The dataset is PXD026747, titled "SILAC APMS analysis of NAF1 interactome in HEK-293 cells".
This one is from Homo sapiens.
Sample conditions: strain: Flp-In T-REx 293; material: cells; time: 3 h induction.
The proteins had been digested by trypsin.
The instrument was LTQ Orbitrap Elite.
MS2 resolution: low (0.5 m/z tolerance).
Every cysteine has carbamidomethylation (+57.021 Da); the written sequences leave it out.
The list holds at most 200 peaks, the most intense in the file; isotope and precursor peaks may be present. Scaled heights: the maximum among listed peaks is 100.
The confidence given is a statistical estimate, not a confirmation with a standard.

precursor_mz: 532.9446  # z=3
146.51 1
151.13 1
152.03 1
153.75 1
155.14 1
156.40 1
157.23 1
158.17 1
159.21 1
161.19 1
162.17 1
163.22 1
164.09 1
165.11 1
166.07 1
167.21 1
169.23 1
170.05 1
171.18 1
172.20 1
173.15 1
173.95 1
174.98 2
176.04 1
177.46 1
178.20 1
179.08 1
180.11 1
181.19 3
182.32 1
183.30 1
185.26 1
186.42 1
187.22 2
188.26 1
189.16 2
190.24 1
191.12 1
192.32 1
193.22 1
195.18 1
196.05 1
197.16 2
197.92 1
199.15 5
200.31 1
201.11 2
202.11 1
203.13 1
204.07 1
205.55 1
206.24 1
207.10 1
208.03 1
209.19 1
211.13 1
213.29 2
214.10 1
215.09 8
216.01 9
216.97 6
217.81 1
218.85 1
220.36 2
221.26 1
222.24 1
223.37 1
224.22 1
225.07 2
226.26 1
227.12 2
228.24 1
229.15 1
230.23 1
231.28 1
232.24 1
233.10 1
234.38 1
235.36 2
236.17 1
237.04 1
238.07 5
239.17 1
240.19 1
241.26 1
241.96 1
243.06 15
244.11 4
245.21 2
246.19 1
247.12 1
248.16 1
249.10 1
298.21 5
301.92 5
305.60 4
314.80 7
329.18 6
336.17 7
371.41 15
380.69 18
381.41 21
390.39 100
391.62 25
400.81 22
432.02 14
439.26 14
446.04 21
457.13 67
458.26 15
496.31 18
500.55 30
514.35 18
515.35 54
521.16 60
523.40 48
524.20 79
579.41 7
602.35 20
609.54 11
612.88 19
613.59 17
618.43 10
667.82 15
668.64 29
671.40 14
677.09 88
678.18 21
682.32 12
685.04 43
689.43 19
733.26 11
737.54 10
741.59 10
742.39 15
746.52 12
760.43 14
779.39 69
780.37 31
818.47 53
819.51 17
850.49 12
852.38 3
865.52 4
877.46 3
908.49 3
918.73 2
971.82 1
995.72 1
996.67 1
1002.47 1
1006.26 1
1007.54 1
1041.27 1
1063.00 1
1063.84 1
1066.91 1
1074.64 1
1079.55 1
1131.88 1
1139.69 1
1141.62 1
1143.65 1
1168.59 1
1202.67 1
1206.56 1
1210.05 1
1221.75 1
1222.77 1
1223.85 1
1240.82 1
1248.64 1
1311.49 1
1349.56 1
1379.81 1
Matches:
  R(+6.02)PVVGSSEPFCHSK(+4.03) [firm]
Chemical formula: C62[13C]6H103[2H]4N21O21S | Calculated mass: 1595.8123 Da | Precursor error: -0.2 ppm | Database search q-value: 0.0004 | Neutral mass: 1595.812 Da | Residues whose order the peaks leave open: R1-V4, F10-H12, S13-K14
Ions assigned: y(6)++ at 390.39, y(6) at 779.39, b(5) at 515.35, b(8) at 818.47, y(6) isotope at 780.37, b(8)-H2O++ at 400.81, b(6) at 602.35, b(7) at 689.43, y(10)+++ at 380.69, b(8) isotope at 819.51, b(7)-H2O or b(12)-H2O++ at 671.40, y(5) at 682.32, b(7)-H2O++ at 336.17, y(2) at 238.07, b(6)++ at 301.92, y(7) at 908.49